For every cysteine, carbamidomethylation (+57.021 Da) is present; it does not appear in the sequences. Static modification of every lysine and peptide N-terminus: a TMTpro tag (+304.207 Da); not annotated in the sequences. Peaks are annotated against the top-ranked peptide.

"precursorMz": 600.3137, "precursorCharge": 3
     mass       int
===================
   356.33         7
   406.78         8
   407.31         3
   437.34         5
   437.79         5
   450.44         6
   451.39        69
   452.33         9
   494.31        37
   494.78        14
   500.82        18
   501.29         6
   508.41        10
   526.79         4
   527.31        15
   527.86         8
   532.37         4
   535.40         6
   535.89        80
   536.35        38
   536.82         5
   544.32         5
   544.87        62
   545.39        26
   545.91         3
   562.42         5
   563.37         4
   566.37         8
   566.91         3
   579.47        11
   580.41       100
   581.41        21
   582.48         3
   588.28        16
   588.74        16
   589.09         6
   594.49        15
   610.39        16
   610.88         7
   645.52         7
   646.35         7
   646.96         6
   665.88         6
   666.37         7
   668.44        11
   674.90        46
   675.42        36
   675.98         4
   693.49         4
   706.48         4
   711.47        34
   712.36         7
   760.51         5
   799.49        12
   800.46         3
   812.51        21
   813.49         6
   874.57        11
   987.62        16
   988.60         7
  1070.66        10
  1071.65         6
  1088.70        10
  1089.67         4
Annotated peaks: 580.41 (y2), 535.89 (y6-H2O 2+), 451.39 (y1), 544.87 (y6 2+), 674.90 (b8 2+), 494.31 (y5 2+), 711.47 (b3), 581.41 (y2 13C), 812.51 (b4), 987.62 (y5), 610.39 (b7 2+), 594.49 (precursor-H2O 3+), 579.47 (b2-NH3), 874.57 (y4), 1088.70 (y6), 1070.66 (y6-H2O), 452.33 (y1 13C), 406.78 (b4 2+), 527.86 (b6-H2O 2+), 712.36 (b3 13C), 988.60 (y5 13C), 813.49 (b4 13C), 437.79 (y4 2+), 562.42 (y2-H2O), 693.49 (b3-H2O), 1089.67 (y6 13C)
Possible identities: {"YQDTLM[+15.9949]M[+15.9949]EK": "99%"}
Monoisotopic mass: 1797.9138 Da
Error: +3.0 ppm
Share of listed intensity explained: 64%
Protein match: Centrosomal protein 152 (CEP152, A0A1D5RIE1)
Organism: Macaca mulatta
Observed mass: 1797.919 Da
Order not fixed by the main ion series: Y1-D3

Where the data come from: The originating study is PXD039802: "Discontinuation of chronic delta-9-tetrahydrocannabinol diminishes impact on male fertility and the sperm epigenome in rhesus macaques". Organism: Macaca mulatta. Conditions of this sample: run type: fraction series; material: seminal fluid; mixed conditions: pre-THC, moderate THC, heavy THC and post-discontinuation samples plus pooled reference. Proteins were digested with trypsin. MS instrument: Orbitrap Fusion. Fragments were measured at unit resolution, so match them within 0.5 m/z.